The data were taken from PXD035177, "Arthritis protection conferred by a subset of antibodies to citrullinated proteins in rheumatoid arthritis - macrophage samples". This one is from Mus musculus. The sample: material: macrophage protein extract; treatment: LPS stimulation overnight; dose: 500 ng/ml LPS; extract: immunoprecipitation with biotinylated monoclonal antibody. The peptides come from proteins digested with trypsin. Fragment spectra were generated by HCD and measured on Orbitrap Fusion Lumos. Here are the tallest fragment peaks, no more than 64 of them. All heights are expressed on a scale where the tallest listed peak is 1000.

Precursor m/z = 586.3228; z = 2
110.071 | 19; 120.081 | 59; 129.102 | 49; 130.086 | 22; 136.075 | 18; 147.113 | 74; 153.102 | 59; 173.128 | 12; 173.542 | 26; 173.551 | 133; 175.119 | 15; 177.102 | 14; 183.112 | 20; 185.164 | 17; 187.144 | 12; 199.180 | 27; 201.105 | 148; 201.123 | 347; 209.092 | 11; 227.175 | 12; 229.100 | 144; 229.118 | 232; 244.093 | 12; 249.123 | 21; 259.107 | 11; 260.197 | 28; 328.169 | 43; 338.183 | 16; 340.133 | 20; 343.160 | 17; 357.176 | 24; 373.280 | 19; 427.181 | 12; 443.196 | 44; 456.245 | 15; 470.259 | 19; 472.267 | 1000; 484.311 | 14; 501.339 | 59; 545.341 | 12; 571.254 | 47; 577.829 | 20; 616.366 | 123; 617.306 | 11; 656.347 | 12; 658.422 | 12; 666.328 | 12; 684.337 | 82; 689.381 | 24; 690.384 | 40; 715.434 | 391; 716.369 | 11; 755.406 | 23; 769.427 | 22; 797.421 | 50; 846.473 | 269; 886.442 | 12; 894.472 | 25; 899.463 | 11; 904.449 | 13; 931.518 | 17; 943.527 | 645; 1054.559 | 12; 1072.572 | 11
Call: VEPMVDQLLK (99%)
Mods: none | Calculated mass: 1170.6318 Da | Precursor mass error: -0.7 ppm | Explained intensity: 83% | Source protein: Isoleucine--tRNA ligase, cytoplasmic (Iars1, Q8BU30) | Location: 419-428 | Species: Mus musculus | Residues the ladder does not order: none
Explained peaks: [(147.113, "y(1)"), (260.197, "y(2)"), (373.280, "y(3)"), (501.339, "y(4)"), (616.366, "y(5)"), (715.434, "y(6)"), (846.473, "y(7)"), (943.527, "y(8)"), (472.267, "y(8)(2+)"), (1072.572, "y(9)"), (229.118, "b(2)"), (129.102, "y(1)-H2O"), (130.086, "y(1)-NH3"), (484.311, "y(4)-NH3"), (1054.559, "y(9)-H2O"), (201.123, "a(2)"), (199.180, "int LL-CO"), (201.105, "int PM-CO"), (227.175, "int LL"), (229.100, "int PM"), (244.093, "int DQ"), (328.169, "int PMV"), (343.160, "int VDQ"), (357.176, "int DQL"), (443.196, "int PMVD"), (456.245, "int VDQL"), (470.259, "int DQLL"), (571.254, "int PMVDQ"), (684.337, "int PMVDQL")]